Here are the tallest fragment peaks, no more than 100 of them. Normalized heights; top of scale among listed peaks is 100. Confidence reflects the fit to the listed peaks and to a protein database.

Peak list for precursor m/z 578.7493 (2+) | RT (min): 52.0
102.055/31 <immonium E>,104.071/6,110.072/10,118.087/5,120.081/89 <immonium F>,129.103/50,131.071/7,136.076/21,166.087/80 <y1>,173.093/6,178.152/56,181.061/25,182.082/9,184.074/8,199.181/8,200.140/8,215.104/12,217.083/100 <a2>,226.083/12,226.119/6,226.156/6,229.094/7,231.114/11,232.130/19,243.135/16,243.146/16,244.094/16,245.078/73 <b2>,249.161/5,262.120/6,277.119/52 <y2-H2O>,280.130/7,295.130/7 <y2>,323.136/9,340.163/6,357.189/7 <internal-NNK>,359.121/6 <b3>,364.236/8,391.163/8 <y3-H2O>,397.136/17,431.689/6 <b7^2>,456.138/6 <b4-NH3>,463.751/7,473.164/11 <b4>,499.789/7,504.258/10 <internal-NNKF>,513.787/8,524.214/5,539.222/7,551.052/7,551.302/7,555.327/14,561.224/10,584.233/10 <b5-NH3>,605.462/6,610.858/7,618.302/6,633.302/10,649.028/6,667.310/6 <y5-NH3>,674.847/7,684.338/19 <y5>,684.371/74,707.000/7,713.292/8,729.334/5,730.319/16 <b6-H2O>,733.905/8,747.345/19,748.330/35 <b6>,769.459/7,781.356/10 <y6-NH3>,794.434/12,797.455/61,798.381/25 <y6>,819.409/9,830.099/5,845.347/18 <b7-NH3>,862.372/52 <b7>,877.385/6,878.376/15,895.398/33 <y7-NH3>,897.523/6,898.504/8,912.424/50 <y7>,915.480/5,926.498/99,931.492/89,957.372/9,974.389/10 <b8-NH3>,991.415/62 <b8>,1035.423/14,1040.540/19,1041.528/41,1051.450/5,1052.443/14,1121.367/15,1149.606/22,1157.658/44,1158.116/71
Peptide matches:
* DENNKFNEF - 99%
PTMs: none; Molecular formula: C50H69N13O19; Calculated monoisotopic mass: 1155.4833 Da; Precursor mass error: +0.7 ppm; Matched intensity: 41%; Cleavages seen: 6 of 8; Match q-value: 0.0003; Taxon: Homo sapiens

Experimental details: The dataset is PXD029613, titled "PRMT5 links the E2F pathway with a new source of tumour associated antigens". The biological material was derived from Homo sapiens. HLA class I complexes immunoprecipitated with W6/32 antibody, eluted with acetic acid, peptides separated on ProSwift RP-1S into two pooled fractions (even/odd), label-free, Orbitrap Fusion Lumos. Sample details: strain: HCT116; material: colon cancer cells. The peptides were analyzed without enzymatic digestion. The instrument was Orbitrap Fusion Lumos.